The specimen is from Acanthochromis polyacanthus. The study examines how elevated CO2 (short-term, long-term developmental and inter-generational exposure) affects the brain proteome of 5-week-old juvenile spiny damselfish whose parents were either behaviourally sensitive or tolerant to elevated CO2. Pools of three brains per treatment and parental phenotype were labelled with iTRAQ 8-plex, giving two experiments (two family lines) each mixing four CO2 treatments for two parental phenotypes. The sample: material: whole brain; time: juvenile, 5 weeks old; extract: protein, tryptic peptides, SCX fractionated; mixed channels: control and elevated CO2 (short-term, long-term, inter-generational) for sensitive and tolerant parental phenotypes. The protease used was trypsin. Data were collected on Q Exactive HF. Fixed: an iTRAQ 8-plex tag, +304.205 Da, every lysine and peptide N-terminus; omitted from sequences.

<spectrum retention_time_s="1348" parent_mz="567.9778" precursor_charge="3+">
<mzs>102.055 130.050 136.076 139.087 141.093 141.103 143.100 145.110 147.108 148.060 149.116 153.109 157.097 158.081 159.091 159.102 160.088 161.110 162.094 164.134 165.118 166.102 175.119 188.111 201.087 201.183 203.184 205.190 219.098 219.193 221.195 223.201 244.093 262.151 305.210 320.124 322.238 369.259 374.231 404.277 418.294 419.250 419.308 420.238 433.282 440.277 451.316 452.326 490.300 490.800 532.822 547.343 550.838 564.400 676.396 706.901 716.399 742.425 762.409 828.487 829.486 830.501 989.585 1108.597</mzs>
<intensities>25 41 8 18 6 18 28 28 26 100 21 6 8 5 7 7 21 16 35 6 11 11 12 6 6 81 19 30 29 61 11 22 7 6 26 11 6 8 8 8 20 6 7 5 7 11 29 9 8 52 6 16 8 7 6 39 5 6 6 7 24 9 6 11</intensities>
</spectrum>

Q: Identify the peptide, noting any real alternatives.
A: KQDIFGDAAE - 99%

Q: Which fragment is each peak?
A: imm(E) = 102.06 | y1-H2O = 130.05 | y1 = 148.06 | y2-H2O = 201.09 | y2 = 219.10 | internal GDA = 244.09 | tag ion = 305.21 | internal FGD = 320.12 | b1++ = 369.26 | b2++ = 433.28 | b3++ = 490.80 | b4++ = 547.34 | b7++ = 706.90 | b8++ = 742.43